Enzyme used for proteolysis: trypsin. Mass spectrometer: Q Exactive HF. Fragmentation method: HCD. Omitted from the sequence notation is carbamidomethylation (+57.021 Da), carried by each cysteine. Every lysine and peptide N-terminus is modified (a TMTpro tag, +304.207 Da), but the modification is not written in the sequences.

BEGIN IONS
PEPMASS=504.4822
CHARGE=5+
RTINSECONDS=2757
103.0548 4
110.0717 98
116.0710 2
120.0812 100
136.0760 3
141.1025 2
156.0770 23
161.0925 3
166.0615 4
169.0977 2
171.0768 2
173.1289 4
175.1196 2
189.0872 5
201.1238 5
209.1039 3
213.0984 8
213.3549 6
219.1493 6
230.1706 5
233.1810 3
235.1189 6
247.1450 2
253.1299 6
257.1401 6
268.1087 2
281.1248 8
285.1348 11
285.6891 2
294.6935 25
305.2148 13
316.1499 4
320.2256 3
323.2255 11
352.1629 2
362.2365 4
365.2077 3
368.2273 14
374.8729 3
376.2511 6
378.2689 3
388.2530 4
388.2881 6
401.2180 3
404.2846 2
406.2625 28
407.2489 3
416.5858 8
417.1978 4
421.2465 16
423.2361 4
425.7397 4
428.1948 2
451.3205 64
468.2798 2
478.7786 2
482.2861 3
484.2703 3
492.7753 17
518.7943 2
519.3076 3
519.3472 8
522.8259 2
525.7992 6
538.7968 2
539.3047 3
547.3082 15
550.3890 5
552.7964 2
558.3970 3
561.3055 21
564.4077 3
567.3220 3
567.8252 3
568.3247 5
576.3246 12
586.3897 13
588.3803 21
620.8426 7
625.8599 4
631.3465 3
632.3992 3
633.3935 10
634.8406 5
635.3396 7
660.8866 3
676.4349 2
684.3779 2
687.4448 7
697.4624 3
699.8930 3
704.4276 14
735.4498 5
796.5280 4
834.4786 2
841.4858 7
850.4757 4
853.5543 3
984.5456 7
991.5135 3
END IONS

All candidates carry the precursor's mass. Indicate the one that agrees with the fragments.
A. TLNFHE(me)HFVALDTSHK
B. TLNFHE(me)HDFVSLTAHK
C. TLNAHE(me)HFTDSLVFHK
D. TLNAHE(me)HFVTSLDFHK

The peptide is TLNAHE(me)HFVTSLDFHK (D). Matches (b and y ions) = 6 for A, 6 for B, 16 for C and 22 for D.

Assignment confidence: highly likely
Labelled peaks: 110.0717 Imm-H, 120.0812 Imm-F, 161.0925 internal TS-CO, 171.0768 internal TS-H2O, 173.1289 internal VT-CO, 189.0872 internal TS, 201.1238 internal VT, 209.1039 internal AH, 219.1493 internal FV-CO, 247.1450 internal FV, 253.1299 internal HE(me)-CO, 257.1401 internal HF-CO, 281.1248 internal HE(me), 285.1348 internal HF, 294.6935 y2++, 305.2148 whole tag, 316.1499 internal SLD, 352.1629 internal AHE(me), 368.2273 y3++, 378.2689 a1+, 406.2625 b1+, 417.1978 internal TSLD, 421.2465 b5++, 425.7397 y4++, 428.1948 internal E(me)HF, 451.3205 y1+, 482.2861 y5++, 492.7753 b6++, 519.3472 b2+, 525.7992 y6++, 552.7964 b7-NH3++, 561.3055 b7++, 567.3220 y7-H2O++, 567.8252 y7-H2O++ M+1, 576.3246 y7++, 588.3803 y2+, 625.8599 y8++, 633.3935 b3+, 634.8406 b8++, 635.3396 b8++ M+1, 676.4349 a4+, 684.3779 b9++, 704.4276 b4+, 735.4498 y3+, 841.4858 b5+, 850.4757 y4+, 984.5456 b6+, 991.5135 y14-H2O++